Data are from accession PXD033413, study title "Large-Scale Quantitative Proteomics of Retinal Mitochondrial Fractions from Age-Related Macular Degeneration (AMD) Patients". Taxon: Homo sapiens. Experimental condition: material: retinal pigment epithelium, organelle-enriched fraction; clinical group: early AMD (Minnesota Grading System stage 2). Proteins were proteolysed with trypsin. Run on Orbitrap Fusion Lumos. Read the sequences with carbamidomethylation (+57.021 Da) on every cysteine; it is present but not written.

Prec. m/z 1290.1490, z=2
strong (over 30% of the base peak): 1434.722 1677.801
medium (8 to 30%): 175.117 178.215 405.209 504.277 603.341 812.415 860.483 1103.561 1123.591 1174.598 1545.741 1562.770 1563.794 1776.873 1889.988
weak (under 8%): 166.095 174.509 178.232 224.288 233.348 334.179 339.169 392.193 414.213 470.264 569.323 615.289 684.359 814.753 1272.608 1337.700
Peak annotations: y1 175.117, y3 405.209, y4 504.277, y5 603.341, y8 860.483, y10 1103.561, y11 1174.598, y13 1434.722, y14 1562.770, y15 1677.801, y17 1889.988, b3 334.179, b17 1776.873, y14-NH3 1545.741
Candidate: VYAPASTLVDQPYANEGTVVVTER (confidence 0.99)
PTMs: none; Formula: C114H179N29O39; Bonds covered: 13 of 23; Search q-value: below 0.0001; Protein match: Desmoglein-2 (DSG2, Q14126); Protein positions: 967-990; Species: Homo sapiens; Precursor neutral mass: 2578.283 Da